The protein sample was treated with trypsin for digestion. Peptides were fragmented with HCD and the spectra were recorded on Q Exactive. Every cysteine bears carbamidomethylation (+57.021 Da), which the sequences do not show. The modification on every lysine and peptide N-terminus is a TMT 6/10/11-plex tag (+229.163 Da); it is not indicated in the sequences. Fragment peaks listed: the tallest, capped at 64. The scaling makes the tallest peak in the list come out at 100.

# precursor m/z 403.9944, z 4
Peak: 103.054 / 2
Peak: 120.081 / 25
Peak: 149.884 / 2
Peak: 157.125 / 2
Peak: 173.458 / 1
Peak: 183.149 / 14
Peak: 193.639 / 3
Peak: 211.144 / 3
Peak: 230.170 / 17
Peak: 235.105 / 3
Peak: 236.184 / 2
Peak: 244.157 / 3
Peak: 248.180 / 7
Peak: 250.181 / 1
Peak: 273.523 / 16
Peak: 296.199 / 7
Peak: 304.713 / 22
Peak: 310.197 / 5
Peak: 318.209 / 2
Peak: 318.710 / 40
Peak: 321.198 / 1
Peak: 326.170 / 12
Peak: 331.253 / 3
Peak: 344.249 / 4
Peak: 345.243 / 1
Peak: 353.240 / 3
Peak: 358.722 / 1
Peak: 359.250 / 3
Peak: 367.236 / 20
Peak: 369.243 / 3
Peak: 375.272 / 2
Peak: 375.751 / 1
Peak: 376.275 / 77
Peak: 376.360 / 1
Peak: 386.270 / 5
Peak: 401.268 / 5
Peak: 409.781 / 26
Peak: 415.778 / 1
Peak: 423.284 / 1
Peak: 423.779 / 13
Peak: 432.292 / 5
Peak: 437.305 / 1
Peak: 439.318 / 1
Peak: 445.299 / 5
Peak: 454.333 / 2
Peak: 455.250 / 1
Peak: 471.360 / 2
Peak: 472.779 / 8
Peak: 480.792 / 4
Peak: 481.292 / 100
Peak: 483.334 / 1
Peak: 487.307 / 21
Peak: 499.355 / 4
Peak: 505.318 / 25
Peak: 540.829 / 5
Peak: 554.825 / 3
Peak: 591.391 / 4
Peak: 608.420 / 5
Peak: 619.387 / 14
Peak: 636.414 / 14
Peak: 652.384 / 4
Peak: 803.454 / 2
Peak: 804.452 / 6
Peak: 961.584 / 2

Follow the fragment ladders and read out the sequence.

Precursor neutral mass is 1611.948 Da (m/z 403.9944, charge state 4+).

From a start of water plus a proton (19.018), the y ions read from the C-terminal end:
y1 376.275: +357.257 = K(+229.16)
y2 505.318: +129.043 = E
y3 652.384: +147.066 = F
From the last y ion up to MH+: 960.57 = an unresolved gap

The b series is read from the N-terminus and starts from a proton (1.007):
b1 386.270: +385.263 = R with the terminal +229.16
b2 499.355: +113.085 = L/I
b3 636.414: +137.059 = H
b? 961.584: +325.170 = an unresolved gap
Remainder from the last b ion to MH+ minus water: 633.36 = an unresolved gap

Combined: RLH(325.170 Da)FEK. These steps give only the mass of each gap. L stands for leucine or isoleucine, which have the same mass.

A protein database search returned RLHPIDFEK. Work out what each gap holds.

325.170: PID, 325.164 by calculation
Calculated mass 1611.950 Da; observed 1611.948 Da.

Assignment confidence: 0.99
Fragment matches: 481.292 is b6++ | 376.275 is y1 | 318.710 is b3++ | 505.318 is y2 | 120.081 is immonium F | 487.307 is y2-H2O | 367.236 is b4++ | 230.170 is tag ion | 619.387 is b3-NH3 | 636.414 is b3 | 183.149 is internal PI-CO | 423.779 is b5++ | 326.170 is internal PID | 472.779 is b6-NH3++ | 310.197 is b3-NH3++ | 608.420 is a3 | 386.270 is b1 | 499.355 is b2 | 652.384 is y3 | 244.157 is y2-H2O++ | 193.639 is b1++ | 359.250 is y1-NH3 | 554.825 is b7++ | 211.144 is internal PI | 961.584 is b6 | 471.360 is a2 | 250.181 is b2++ | 321.198 is b6+++ | 358.722 is b4-NH3++